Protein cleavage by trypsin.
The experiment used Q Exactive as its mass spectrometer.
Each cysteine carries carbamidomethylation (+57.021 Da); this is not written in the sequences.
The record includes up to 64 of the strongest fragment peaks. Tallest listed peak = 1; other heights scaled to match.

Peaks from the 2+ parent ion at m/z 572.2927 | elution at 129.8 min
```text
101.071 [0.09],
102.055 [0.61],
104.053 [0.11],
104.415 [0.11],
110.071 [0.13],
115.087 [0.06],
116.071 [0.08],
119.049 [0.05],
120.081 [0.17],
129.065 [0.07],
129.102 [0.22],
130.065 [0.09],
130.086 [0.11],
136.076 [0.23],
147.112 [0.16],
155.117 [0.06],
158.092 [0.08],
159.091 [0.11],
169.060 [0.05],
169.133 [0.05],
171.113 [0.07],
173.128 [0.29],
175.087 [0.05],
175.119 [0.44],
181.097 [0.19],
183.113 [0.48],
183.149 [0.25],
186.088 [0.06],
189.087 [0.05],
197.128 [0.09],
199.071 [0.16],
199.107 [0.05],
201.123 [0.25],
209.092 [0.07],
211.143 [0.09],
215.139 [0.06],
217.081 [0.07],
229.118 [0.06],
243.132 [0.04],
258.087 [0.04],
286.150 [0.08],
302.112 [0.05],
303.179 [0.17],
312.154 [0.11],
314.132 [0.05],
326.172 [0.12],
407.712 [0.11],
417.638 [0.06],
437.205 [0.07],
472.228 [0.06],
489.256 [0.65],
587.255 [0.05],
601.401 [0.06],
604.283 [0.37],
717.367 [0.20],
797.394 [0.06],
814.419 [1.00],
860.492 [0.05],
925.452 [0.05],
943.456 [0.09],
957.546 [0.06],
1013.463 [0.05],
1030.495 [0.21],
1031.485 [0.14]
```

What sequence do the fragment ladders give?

The 2+ precursor ion, m/z 572.2927, has neutral mass 1142.571 Da.

The y ions, taken from the C-terminus, build up from water plus a proton (19.018):
y1 175.119: +156.101 = R
y2 303.179: +128.060 = Q
y3 489.256: +186.077 = W
y4 604.283: +115.027 = D
y5 717.367: +113.084 = L/I
y6 814.419: +97.052 = P
y7 943.456: +129.037 = E
y8 1030.495: +87.039 = S
Step from the last y ion to MH+: 113.08 = L/I

The spectrum is assigned to LSEPLDWQR, calculated mass 1142.572 Da. The ladders do not distinguish L from I.

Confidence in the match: high
Peak identities:
- 101.07: Imm-Q
- 102.06: Imm-E
- 158.09: y1-NH3
- 159.09: Imm-W
- 173.13: a2
- 175.12: y1
- 183.11: b2-H2O
- 183.15: int PL-CO
- 189.09: int SE-CO
- 199.07: int SE-H2O
- 201.12: b2
- 211.14: int PL
- 217.08: int SE
- 229.12: int LD
- 286.15: y2-NH3
- 302.11: int DW
- 303.18: y2
- 312.15: b3-H2O
- 314.13: int SEP
- 326.17: int PLD
- 407.71: y6^2
- 489.26: y3
- 587.26: y4-NH3
- 604.28: y4
- 717.37: y5
- 797.39: y6-NH3
- 814.42: y6
- 925.45: y7-H2O
- 943.46: y7
- 1013.46: y8-NH3
- 1030.50: y8